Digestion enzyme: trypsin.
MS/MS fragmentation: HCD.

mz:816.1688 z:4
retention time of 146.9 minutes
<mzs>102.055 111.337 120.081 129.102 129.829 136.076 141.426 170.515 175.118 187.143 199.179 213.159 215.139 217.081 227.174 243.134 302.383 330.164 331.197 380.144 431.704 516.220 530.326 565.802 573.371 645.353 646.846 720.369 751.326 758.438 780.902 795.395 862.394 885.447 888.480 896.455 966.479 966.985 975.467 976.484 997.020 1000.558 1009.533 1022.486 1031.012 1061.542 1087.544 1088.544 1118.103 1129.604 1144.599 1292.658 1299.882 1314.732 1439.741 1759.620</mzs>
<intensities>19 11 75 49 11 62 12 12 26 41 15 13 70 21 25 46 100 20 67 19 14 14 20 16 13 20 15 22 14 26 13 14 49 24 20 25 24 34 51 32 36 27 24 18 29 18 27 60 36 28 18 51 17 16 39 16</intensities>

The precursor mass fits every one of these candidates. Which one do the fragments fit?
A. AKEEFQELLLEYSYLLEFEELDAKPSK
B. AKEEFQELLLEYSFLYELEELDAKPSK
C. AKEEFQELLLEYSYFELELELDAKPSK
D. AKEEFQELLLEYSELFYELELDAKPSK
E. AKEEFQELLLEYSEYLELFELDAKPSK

D fits best. Matched b and y ion counts: 13 for A, 12 for B, 13 for C, 17 for D and 11 for E.

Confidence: 0.99
Explained peaks: [(102.055, "Imm-E"), (120.081, "Imm-F"), (129.102, "y1-H2O"), (136.076, "Imm-Y"), (199.179, "LL-CO internal"), (215.139, "EL-CO internal"), (217.081, "SE internal"), (227.174, "LL internal"), (243.134, "EL internal"), (330.164, "SEL internal"), (331.197, "y3"), (380.144, "EYS internal"), (431.704, "b7++"), (530.326, "y5"), (645.353, "y6"), (646.846, "y11++"), (720.369, "y12++"), (758.438, "y7"), (862.394, "b7"), (966.479, "y16++"), (966.985, "y16++ 13C"), (975.467, "b8"), (976.484, "b16-H2O++"), (1000.558, "y9"), (1022.486, "y17-NH3++"), (1031.012, "y17++"), (1087.544, "y18++"), (1088.544, "b9"), (1129.604, "y10"), (1292.658, "y11"), (1439.741, "y12")]